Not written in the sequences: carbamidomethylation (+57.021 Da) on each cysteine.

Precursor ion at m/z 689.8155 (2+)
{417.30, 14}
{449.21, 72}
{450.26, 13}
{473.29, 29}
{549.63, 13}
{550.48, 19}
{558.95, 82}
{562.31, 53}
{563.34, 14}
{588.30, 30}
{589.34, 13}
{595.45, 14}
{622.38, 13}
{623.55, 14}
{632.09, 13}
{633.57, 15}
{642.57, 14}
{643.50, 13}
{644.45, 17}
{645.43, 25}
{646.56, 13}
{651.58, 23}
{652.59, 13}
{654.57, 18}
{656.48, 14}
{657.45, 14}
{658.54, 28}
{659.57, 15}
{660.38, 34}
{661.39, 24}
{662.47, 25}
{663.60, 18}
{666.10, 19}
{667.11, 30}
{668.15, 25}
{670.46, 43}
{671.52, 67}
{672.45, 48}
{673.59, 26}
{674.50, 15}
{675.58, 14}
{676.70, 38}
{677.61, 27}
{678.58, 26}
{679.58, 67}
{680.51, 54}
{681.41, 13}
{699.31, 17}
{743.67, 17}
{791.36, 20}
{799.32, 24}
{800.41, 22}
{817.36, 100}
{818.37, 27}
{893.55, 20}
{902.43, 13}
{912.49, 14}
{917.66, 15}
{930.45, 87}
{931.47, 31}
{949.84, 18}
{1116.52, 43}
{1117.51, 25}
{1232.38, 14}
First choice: DFWLQTDYYK, confident
Modified residues: none; Formula: C67H87N13O19; Matched intensity: 37%; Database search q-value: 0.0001; Observed mass: 1377.616 Da; Order taken from the database: D1-F2, Q5-T6, Y8-K10
Ions assigned:
{417.30, 14} ?
{449.21, 72} b3
{450.26, 13} b3 isotope
{473.29, 29} y3
{549.63, 13} ?
{550.48, 19} ?
{558.95, 82} y8++
{562.31, 53} b4
{563.34, 14} b4 isotope
{588.30, 30} y4
{589.34, 13} y4 isotope
{595.45, 14} ?
{622.38, 13} ?
{623.55, 14} ?
{632.09, 13} ?
{633.57, 15} ?
{642.57, 14} ?
{643.50, 13} ?
{644.45, 17} ?
{645.43, 25} ?
{646.56, 13} ?
{651.58, 23} ?
{652.59, 13} ?
{654.57, 18} ?
{656.48, 14} ?
{657.45, 14} ?
{658.54, 28} ?
{659.57, 15} ?
{660.38, 34} ?
{661.39, 24} ?
{662.47, 25} ?
{663.60, 18} ?
{666.10, 19} ?
{667.11, 30} ?
{668.15, 25} ?
{670.46, 43} ?
{671.52, 67} ?
{672.45, 48} ?
{673.59, 26} ?
{674.50, 15} ?
{675.58, 14} ?
{676.70, 38} ?
{677.61, 27} ?
{678.58, 26} ?
{679.58, 67} ?
{680.51, 54} ?
{681.41, 13} ?
{699.31, 17} ?
{743.67, 17} ?
{791.36, 20} b6
{799.32, 24} ?
{800.41, 22} ?
{817.36, 100} y6
{818.37, 27} y6 isotope
{893.55, 20} ?
{902.43, 13} ?
{912.49, 14} y7-H2O
{917.66, 15} ?
{930.45, 87} y7
{931.47, 31} y7 isotope
{949.84, 18} ?
{1116.52, 43} y8
{1117.51, 25} y8 isotope
{1232.38, 14} ?

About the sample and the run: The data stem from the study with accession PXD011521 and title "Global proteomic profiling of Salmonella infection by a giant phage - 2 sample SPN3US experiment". Proteolytic enzyme: trypsin. The experiment used LTQ Orbitrap Velos as its mass spectrometer. Expect fragment mass errors of up to 0.5 m/z.